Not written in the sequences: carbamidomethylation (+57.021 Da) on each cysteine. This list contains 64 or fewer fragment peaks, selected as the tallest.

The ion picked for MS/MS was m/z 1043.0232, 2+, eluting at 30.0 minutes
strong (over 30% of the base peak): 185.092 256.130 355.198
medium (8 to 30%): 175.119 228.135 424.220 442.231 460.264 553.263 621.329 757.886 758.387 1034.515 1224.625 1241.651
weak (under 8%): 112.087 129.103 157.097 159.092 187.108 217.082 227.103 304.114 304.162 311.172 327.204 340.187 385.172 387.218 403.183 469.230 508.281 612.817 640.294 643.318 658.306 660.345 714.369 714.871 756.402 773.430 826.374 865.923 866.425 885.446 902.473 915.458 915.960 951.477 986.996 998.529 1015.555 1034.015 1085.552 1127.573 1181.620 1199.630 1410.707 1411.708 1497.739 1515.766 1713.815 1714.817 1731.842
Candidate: [+42.0106]-AAAVSESWPELELAERER [0.99]
PTMs: acetylation on the N-terminus | Theoretical neutral mass: 2084.0174 Da | Organism: Homo sapiens | Neutral mass: 2084.032 Da
Peaks accounted for: immonium R-NH3 112.09, a2 157.10, immonium W 159.09, y1 175.12, b2 185.09, int. VS 187.11, int. SE 217.08, int. PE 227.10, a3 228.14, b3 256.13, int. SES 304.11, y2 304.16, a4 327.20, int. PEL 340.19, b4 355.20, int. VSES 403.18, b5-H2O 424.22, b5 442.23, y3 460.26, int. PELE 469.23, b6-H2O 553.26, y10-NH3++ 612.82, y10++ 621.33, b7-H2O 640.29, y5-NH3 643.32, b7 658.31, y5 660.35, y11++ 714.37, y11++ isotope 714.87, y6-NH3 756.40, y12++ 757.89, y12++ isotope 758.39, y6 773.43, b8-H2O 826.37, y14++ 865.92, y14++ isotope 866.43, y7-NH3 885.45, y7 902.47, y15++ 915.46, y15++ isotope 915.96, y8-NH3 998.53, y8 1015.56, precursor-H2O++ 1034.02, precursor-H2O++ isotope 1034.52, y9-NH3 1127.57, y10-NH3 1224.63, y10 1241.65, y11-NH3 1410.71, y11-NH3 isotope 1411.71, y12-NH3 1497.74, y14-NH3 1713.82, y14-NH3 isotope 1714.82

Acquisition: The sample under study is from Homo sapiens. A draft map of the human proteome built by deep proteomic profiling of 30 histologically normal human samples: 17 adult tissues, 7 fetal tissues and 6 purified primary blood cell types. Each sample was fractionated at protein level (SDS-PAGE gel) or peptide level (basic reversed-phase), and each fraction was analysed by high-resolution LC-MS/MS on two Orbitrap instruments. Experimental condition: clinical group: histologically normal; time: fetal; material: ovary; extract: basic reversed-phase peptide fractionation; method: basic reversed-phase fractionation, LTQ Orbitrap Velos; fraction: 05. Fragmentation method: HCD.